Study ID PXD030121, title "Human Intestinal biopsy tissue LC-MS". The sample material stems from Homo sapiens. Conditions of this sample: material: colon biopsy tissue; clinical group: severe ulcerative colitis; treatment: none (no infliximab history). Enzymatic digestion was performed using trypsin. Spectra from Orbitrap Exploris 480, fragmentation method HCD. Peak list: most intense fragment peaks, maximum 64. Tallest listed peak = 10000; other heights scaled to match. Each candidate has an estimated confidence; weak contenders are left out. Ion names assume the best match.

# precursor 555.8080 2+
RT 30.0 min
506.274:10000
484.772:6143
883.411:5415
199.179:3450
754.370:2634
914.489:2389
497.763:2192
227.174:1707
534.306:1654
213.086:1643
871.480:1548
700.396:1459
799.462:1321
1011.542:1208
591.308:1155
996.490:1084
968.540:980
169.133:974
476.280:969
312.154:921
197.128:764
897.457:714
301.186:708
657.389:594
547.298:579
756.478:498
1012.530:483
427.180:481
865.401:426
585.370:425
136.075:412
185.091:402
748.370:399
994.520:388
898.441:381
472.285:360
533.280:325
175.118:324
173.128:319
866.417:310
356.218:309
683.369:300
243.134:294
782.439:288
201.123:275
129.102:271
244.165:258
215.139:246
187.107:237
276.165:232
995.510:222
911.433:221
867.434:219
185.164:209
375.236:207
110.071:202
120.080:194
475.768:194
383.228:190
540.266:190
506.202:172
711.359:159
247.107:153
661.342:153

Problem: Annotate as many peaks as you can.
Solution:
ion	m/z
y2	244.165
y3	301.186
y4	472.285
y5	585.370
y6	700.396
y7	799.462
y8	914.489
y9	1011.542
y9^2	506.274
b2	197.128
b3	312.154
y1-H2O	129.102
y6-NH3	683.369
y7-NH3	782.439
y8-NH3	897.457
y9-NH3	994.520
y9-NH3^2	497.763
a2	169.133
p-NH3^2	547.298
int PDVD	427.180
int PDVDI	540.266

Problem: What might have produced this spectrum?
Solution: VPDVDIK[Carbamyl]GPK (90%)

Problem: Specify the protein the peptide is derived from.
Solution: Neuroblast differentiation-associated protein AHNAK (AHNAK, Q09666), residues 1354 to 1363.